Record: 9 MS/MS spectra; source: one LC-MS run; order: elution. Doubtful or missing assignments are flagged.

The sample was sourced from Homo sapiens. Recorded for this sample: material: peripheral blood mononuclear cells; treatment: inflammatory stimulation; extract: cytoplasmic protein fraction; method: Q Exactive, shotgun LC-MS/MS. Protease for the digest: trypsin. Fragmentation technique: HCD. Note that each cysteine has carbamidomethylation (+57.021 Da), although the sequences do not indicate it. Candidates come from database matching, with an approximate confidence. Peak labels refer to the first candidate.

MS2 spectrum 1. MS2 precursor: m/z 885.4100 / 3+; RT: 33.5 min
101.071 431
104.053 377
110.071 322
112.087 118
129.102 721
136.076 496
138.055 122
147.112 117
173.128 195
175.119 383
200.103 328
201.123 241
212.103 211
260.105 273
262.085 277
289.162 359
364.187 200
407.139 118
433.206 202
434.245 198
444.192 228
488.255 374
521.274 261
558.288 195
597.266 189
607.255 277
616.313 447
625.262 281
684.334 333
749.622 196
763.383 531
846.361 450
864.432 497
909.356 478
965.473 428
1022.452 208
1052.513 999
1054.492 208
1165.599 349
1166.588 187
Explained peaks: 175.12 [y1 +R], 289.16 [y2 +N], 488.26 [y4 +AQ], 616.31 [y5 +Q], 763.38 [y6 +F], 864.43 [y7 +T], 965.47 [y8 +T], 1052.51 [y9 +S], 1165.60 [y10 +L], 101.07 [Imm-Q], 104.05 [Imm-M], 112.09 [Imm-R-NH3]
Potential peptides:
  [Acetyl]-MQEQQM[Oxidation]QEQAAQLSTTFQAQNR, probability 0.60
  [Acetyl]-M[Oxidation]QEQQMQEQAAQLSTTFQAQNR, probability 0.30
The site of the modification is ambiguous.
Protein match: Guanylate-binding protein 5 (GBP5, Q96PP8)
Residues: 543-564
Measured neutral mass: 2653.208 Da

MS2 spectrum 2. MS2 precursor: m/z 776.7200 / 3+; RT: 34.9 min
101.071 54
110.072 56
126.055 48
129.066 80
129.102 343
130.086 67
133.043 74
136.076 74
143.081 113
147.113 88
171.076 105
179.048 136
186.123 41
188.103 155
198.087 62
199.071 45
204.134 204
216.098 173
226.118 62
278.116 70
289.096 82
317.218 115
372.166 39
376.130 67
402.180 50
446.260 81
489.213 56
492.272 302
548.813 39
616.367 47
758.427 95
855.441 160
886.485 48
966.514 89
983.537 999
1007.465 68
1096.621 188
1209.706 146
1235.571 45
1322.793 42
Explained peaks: 147.11 [y1 +K], 758.43 [y6], 886.49 [y7 +Q], 983.54 [y8 +P], 492.27 [y8^2+], 1096.62 [y9 +I], 548.81 [y9^2+], 1209.71 [y10 +I], 1322.79 [y11 +I], 216.10 [b2 +NT], 129.10 [y1-H2O], 130.09 [y1-NH3], 966.51 [y8-NH3], 198.09 [b2-H2O], 199.07 [b2-NH3], 188.10 [a2], 226.12 [int. PQ], 289.10 [int. CQ], 376.13 [int. SCQ], 402.18 [int. CQI], 489.21 [int. SCQI], 101.07 [Imm-Q], 133.04 [Imm-C(cam)]
Potential peptides:
  NTNDANSCQIIIPQNQVNRK picked at isotope +1, probability 0.30
  NTNDAN[Deamidated]SCQIIIPQNQVNRK, probability 0.25
  NTN[Deamidated]DANSCQIIIPQNQVNRK, probability 0.20
  NTNDANSCQ[Deamidated]IIIPQNQVNRK, probability 0.15
Measured neutral mass: 2327.138 Da (M+1 peak)

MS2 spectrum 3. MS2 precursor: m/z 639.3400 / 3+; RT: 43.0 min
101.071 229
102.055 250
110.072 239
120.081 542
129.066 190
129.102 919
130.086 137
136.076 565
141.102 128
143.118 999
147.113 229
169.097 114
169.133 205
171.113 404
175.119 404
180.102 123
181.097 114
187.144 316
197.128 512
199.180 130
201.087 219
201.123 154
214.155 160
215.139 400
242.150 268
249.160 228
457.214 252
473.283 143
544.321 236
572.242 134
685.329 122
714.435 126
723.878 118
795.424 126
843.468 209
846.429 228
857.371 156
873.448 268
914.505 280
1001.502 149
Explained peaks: 175.12 [y1 +R], 473.28 [y4 +AVQ], 544.32 [y5 +A], 843.47 [y8 +EAV], 914.51 [y9 +A], 723.88 [y14^2+], 873.45 [y17^2+ +AEV], 171.11 [b2 +AV], 242.15 [b3 +A], 143.12 [a2], 214.16 [a3], 101.07 [Imm-Q], 102.06 [Imm-E]
Potential peptides:
  AVAEVSESTKAEAVAAVQR, probability 0.99
Precursor mass error: -1.5 ppm
Protein match: Rab GTPase-binding effector protein 2 (RABEP2, Q9H5N1)
Residues: 59-77
Measured neutral mass: 1914.998 Da
Order not fixed by the main ion series: A1-V2, E4-V5, S6-K10, E12-V14, A16-Q18

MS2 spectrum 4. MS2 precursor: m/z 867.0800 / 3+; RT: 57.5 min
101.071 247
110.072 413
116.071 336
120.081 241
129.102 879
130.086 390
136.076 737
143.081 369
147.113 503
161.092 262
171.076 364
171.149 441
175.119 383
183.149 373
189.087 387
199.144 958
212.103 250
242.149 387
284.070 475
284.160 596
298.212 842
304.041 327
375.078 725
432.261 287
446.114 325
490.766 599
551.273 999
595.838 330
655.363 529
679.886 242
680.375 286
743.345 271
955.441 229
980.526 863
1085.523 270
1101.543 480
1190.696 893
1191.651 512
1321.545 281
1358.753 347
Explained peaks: 147.11 [y1 +K], 655.36 [y5], 980.53 [y8 +PLD], 490.77 [y8^2+], 595.84 [y10^2+ +PL], 1358.75 [y12 +PA], 679.89 [y12^2+], 189.09 [b2 +ST], 129.10 [y1-H2O], 130.09 [y1-NH3], 171.08 [b2-H2O], 284.16 [b3-H2O], 161.09 [a2], 101.07 [Imm-Q], 110.07 [Imm-H], 136.08 [Imm-Y]
Potential peptides:
  STLQDSDEYSN[Deamidated]PAPLPLDQHSRK, probability 0.75
  STLQ[Deamidated]DSDEYSNPAPLPLDQHSRK, probability 0.10
The site of the modification is ambiguous.
Protein match: Leupaxin (LPXN, O60711)
Residues: 14-36
Measured neutral mass: 2598.218 Da

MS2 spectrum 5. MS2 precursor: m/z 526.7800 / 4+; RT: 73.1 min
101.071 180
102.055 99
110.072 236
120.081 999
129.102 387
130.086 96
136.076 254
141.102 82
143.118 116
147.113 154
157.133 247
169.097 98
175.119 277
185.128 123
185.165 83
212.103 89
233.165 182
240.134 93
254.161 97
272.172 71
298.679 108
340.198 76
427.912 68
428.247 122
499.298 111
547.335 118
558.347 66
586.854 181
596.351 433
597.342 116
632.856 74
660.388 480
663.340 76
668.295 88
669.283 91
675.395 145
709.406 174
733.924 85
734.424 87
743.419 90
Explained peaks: 175.12 [y1 +R], 272.17 [y2 +P], 499.30 [y4 +NL], 596.35 [y5 +P], 298.68 [y5^2+], 743.42 [y6 +F], 709.41 [y12^2+], 254.16 [y2-H2O], 240.13 [b2-NH3], 120.08 [b2-H2O^2+], 669.28 [b6-H2O], 101.07 [a1], 547.34 [int. PRPPV], 675.40 [int. PRPPVQ], 102.06 [Imm-E]
Potential peptides:
  QKEN[Deamidated]ADPRPPVQFPNLPR, probability 0.45
  Q[Deamidated]KENADPRPPVQFPNLPR, probability 0.30
  QKENADPRPPVQFPNLPR picked at isotope +1, probability 0.15
  another sequence or form, probability 0.10
Protein match: Protein DDI1 homolog 2 (DDI2, Q5TDH0)
Residues: 76-93
Measured neutral mass: 2103.091 Da

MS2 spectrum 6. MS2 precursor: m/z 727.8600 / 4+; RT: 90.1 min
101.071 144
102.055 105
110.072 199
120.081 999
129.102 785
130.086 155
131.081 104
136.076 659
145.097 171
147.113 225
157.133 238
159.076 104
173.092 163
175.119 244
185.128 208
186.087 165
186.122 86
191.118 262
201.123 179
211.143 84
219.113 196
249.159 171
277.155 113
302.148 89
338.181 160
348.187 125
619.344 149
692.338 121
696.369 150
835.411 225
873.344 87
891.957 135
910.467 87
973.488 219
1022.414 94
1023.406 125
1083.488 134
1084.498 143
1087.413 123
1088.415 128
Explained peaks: 147.11 [y1 +K], 348.19 [y4 +GGS], 692.34 [y7 +CAL], 696.37 [y14^2+], 835.41 [y16^2+ +YD], 891.96 [y17^2+ +I], 973.49 [y18^2+ +Y], 219.11 [b2 +FA], 129.10 [y1-H2O], 130.09 [y1-NH3], 302.15 [b3-H2O], 191.12 [a2], 131.08 [int. AS-CO], 145.10 [int. AT-CO], 157.13 [int. AL-CO], 159.08 [int. AS], 173.09 [int. AT], 185.13 [int. AL], 186.09 [int. GQ], 186.12 [int. GK], 249.16 [int. IY-CO], 277.16 [int. IY], 101.07 [Imm-Q], 102.06 [Imm-E], 120.08 [Imm-F], 136.08 [Imm-Y]
Potential peptides:
  FATASADGQIYIYDGKTGEKVCALGGSK picked at isotope +1, probability 0.90
Protein match: WD repeat-containing protein 1 (WDR1, O75083)
Residues: 204-231
Measured neutral mass: 2907.411 Da (M+1 peak)
Order not fixed by the main ion series: F1-A2, T3-I10, Y13-D14, G15-V21, C22-L24, G25-S27

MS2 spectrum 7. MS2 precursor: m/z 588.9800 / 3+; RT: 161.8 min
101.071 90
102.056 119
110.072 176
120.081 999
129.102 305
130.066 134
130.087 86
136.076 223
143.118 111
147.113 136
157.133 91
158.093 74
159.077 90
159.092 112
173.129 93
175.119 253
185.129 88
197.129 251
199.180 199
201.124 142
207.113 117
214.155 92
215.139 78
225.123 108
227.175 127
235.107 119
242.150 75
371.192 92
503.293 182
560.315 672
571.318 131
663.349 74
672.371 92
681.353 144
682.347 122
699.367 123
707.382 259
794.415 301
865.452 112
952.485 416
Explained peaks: 175.12 [y1 +R], 503.29 [y5], 560.32 [y6 +G], 707.38 [y7 +F], 794.42 [y8 +S], 865.45 [y9 +A], 952.49 [y10 +S], 242.15 [b2 +QI], 371.19 [b3 +E], 699.37 [b6 +INT], 158.09 [y1-NH3], 225.12 [b2-NH3], 681.35 [b6-H2O], 682.35 [b6-NH3], 101.07 [a1], 214.16 [a2], 157.13 [int. LA-CO], 159.08 [int. SA], 173.13 [int. IS-CO], 185.13 [int. LA], 197.13 [int. TI-H2O], 201.12 [int. IS], 207.11 [int. SF-CO], 215.14 [int. TI], 235.11 [int. SF], 102.06 [Imm-E], 120.08 [Imm-F]
Potential peptides:
  QIEINTISASFGGLASR picked at isotope +1, probability 0.90
Protein match: Glutathione synthetase (GSS, P48637)
Residues: 142-158
Measured neutral mass: 1763.918 Da (M+1 peak)
Order not fixed by the main ion series: Q1-I2, I4-T6, G13-S16

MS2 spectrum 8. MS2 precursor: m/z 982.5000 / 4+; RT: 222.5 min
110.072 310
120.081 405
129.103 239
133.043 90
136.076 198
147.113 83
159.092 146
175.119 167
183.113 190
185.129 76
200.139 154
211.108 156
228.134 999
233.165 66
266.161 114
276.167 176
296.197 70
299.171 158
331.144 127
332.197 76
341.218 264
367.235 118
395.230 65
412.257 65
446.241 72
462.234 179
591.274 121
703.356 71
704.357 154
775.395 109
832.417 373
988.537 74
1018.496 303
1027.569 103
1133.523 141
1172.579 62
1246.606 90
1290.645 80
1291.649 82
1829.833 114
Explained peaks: 175.12 [y1 +R], 276.17 [y2 +T], 462.23 [y4 +GE], 591.27 [y5 +E], 704.36 [y6 +L], 775.40 [y7 +A], 832.42 [y8 +G], 1018.50 [y9 +W], 1133.52 [y10 +D], 1246.61 [y11 +I], 1829.83 [y16], 1172.58 [y30^3+], 228.13 [b2 +LN], 341.22 [b3 +L], 412.26 [b4 +A], 211.11 [b2-NH3], 395.23 [b4-NH3], 200.14 [a2], 185.13 [int. LA], 266.16 [int. HK], 299.17 [int. NLA], 332.20 [int. LAF], 446.24 [int. NLAF], 110.07 [Imm-H], 120.08 [Imm-F], 136.08 [Imm-Y], 159.09 [Imm-W]
Potential peptides:
  LNLAFIAN[Deamidated]LFNRYPALHKPENQDIDWGALEGETR, probability 0.40
  LNLAFIANLFN[Deamidated]RYPALHKPENQDIDWGALEGETR, probability 0.40
  another sequence or form, probability 0.20
The site of the modification is ambiguous.
Measured neutral mass: 3925.971 Da

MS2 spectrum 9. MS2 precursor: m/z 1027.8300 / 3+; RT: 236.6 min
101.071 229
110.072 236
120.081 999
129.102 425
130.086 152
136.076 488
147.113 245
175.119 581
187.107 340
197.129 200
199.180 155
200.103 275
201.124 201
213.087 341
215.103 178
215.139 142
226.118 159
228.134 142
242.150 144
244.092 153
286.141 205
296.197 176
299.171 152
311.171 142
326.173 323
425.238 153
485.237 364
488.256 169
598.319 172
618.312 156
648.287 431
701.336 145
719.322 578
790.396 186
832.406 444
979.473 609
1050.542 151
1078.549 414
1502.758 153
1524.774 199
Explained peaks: 175.12 [y1 +R], 488.26 [y4 +ANQ], 648.29 [y5 +C], 719.32 [y6 +A], 979.47 [y8 +FL], 1078.55 [y9 +V], 1502.76 [y13], 215.10 [b2 +DV], 286.14 [b3 +A], 485.24 [b5 +QA], 598.32 [b6 +L], 832.41 [b8 +SF], 187.11 [a2], 200.10 [int. AQ], 201.12 [int. LS], 213.09 [int. PD], 242.15 [int. QI], 244.09 [int. DQ], 299.17 [int. VAQ], 326.17 [int. PDL], 425.24 [int. PDLV], 101.07 [Imm-Q], 120.08 [Imm-F]
Potential peptides:
  DVAQALSFEDQICTPDLVVFLACANQR picked at isotope +1, probability 0.70
  DVAQALSFEDQ[Deamidated]ICTPDLVVFLACANQR, probability 0.15
A deamidated peptide is hard to tell from a heavier isotope of the unmodified one.
Protein match: Adenylate kinase isoenzyme 5 (AK5, Q9Y6K8)
Residues: 223-249
Measured neutral mass: 3080.468 Da (M+1 peak)